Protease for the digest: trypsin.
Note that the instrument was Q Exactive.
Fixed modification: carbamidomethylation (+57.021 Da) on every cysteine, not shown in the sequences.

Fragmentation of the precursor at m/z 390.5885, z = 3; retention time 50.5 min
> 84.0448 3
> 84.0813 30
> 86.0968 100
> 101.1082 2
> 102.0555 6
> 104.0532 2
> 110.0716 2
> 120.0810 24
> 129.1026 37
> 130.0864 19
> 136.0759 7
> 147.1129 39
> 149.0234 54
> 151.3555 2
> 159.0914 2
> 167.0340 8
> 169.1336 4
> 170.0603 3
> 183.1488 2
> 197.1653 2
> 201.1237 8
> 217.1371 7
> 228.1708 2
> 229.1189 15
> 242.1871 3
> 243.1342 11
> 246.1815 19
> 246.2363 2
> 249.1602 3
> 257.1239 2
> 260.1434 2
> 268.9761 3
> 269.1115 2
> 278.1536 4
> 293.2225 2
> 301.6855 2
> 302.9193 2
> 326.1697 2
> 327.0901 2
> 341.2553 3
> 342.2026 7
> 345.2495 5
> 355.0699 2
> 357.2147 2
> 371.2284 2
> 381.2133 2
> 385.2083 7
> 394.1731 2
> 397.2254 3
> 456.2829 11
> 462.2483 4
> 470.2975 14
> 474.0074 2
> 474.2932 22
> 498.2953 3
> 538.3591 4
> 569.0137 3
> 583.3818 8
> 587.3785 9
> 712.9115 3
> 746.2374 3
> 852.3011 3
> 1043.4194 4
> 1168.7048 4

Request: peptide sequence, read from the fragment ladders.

In neutral form, the 3+ precursor at m/z 390.5885 has a mass of 1168.744 Da.

y series read C-terminus first; origin at water plus a proton (19.018):
y1 147.1129: +128.0951 = K
y2 246.1815: +99.0686 = V
y3 345.2495: +99.0680 = V
y4 474.2932: +129.0437 = E
y5 587.3785: +113.0853 = L/I
The whole peptide (MH+) lies 582.37 above the last y ion, matching unidentified residues

Series: b; read from: N-terminus; start: a proton (1.007):
b2 242.1871: +241.1798 = a gap that may be K + L/I (this step gives no order)
b3 341.2553: +99.0682 = V
b4 470.2975: +129.0422 = E
b5 583.3818: +113.0843 = L/I

Together the steps give [gap 241.1798]VELLEVVK, with each open stretch written as its mass. I and L are not distinguished.

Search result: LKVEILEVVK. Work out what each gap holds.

241.1798: LK, 241.179 by calculation
The whole peptide comes to 1168.743 Da, against 1168.744 measured.

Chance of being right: 99%
Identified fragments: {"imm(L/I)": 86.0968, "y1": 147.1129, "y1-H2O": 129.1026, "imm(K-NH3)": 84.0813, "y4": 474.2932, "y2": 246.1815, "y1-NH3": 130.0864, "internal-VE": 229.1189, "b4": 470.2975, "internal-EI": 243.1342, "y4-H2O": 456.2829, "y5": 587.3785, "internal-VE-CO": 201.1237, "b5": 583.3818, "internal-VEI": 342.2026, "imm(E)": 102.0555, "y3": 345.2495, "b3": 341.2553, "b2": 242.1871, "imm(E-H2O)": 84.0448, "y2-H2O": 228.1708, "internal-KVE": 357.2147, "imm(K)": 101.1082}